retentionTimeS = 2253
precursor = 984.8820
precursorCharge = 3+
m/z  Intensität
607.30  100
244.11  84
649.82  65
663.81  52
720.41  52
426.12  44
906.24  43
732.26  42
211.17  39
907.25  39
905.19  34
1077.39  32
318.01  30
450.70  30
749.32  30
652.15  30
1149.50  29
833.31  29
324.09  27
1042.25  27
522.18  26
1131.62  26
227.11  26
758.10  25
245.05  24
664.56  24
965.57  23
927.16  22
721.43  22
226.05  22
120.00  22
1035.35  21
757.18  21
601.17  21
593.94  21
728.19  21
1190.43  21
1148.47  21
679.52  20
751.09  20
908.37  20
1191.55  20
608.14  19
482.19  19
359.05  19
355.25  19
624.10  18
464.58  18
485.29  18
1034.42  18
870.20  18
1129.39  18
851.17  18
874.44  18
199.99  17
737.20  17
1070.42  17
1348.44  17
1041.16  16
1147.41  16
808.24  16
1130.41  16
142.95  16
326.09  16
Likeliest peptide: DIVIHHNVIDGILPLINNETPLSFLR
Est. probability: 90%
PTMs: none; Molecular formula: C135H218N36O38; Calculated mass: 2951.6233 Da; Bond coverage: 9 of 25; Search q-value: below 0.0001; Taxon: Drosophila melanogaster; Precursor neutral mass: 2951.624 Da
Matched peaks: 120.00 -> imm F | 318.01 -> y5 2+ | 464.58 -> b8 2+ | 522.18 -> y4 | 607.30 -> b11 2+ | 663.81 -> b12 2+ | 720.41 -> b13 2+ | 732.26 -> y6 | 757.18 -> y13 2+ | 833.31 -> y7 | 1190.43 -> y10 | 1191.55 -> y10 13C

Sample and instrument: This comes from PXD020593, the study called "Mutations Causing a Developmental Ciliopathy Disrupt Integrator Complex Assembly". The study's record names Drosophila melanogaster and Homo sapiens. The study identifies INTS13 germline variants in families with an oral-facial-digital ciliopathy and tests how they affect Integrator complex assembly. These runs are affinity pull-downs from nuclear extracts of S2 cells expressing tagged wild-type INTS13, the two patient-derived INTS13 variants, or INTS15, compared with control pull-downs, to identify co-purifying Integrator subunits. Sample conditions: strain: S2. Protein digestion was performed with trypsin. Instrument = Orbitrap Fusion. Low-resolution MS/MS; allow 0.5 m/z on fragment masses.